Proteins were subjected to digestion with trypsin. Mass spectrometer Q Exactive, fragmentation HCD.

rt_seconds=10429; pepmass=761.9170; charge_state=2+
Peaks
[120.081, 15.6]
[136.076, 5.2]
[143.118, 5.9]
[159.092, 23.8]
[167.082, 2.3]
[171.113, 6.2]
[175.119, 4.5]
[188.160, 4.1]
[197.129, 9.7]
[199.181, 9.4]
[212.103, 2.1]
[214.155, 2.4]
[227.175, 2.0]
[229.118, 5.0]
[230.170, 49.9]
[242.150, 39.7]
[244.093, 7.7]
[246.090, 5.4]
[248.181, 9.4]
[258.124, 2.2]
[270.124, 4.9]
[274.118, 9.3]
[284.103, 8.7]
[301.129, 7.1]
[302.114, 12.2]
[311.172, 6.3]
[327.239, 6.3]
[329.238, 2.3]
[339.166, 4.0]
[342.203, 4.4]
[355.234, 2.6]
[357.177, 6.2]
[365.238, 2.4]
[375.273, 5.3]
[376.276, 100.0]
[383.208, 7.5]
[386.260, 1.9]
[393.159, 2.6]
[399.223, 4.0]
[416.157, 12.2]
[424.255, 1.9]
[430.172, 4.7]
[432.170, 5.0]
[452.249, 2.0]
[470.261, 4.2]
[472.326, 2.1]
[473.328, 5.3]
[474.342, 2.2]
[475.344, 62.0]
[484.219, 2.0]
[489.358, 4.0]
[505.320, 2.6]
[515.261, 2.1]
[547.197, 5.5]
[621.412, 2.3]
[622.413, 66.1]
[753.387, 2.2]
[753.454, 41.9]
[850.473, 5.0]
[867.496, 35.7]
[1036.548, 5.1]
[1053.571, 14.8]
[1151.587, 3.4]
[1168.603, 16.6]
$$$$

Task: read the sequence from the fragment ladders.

The uncharged mass of the precursor at m/z 761.9170 (2+) is 1521.819 Da.

y series | from C-terminus | start H2O + H+ (19.018):
y1 376.276: +357.258 = K(+229.16)
y2 475.344: +99.068 = V
y3 622.413: +147.069 = F
y4 753.454: +131.041 = M
y5 867.496: +114.042 = N
y6 1053.571: +186.075 = W
y7 1168.603: +115.032 = D
Delta mass, final y ion to intact peptide (MH+): 354.22 = a stretch of undetermined residues

b fragments, read from the N-terminus, starting with one proton (1.007):
b(n) 242.150: +241.143 = a gap, perhaps L/I + Q
b(n) 355.234: +113.084 = L/I
b(n) 470.261: +115.027 = D

So far the sequence reads [gap 241.143]LDWNMFVK(tmt), with masses in place of the unread parts. L is written for L/I.

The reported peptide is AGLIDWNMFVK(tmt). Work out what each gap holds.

Gap 241.143 -> AGL (241.143)
The whole peptide comes to 1521.822 Da, against 1521.819 measured.

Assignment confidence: near certain, 99%
Peak identities:
120.081 → F immonium
143.118 → internal GL-CO
159.092 → W immonium
171.113 → internal GL
199.181 → internal LI-CO
214.155 → a3
227.175 → internal LI
229.118 → internal ID
230.170 → tag ion
242.150 → b3
246.090 → internal NM
274.118 → internal DW-CO
301.129 → internal WN
302.114 → internal DW
327.239 → a4
342.203 → internal LID
355.234 → b4
376.276 → y1
393.159 → internal NMF
399.223 → internal GLID
416.157 → internal DWN
432.170 → internal WNM
452.249 → b5-H2O
470.261 → b5
475.344 → y2
547.197 → internal DWNM
622.413 → y3
753.454 → y4
850.473 → y5-NH3
867.496 → y5
1036.548 → y6-NH3
1053.571 → y6
1168.603 → y7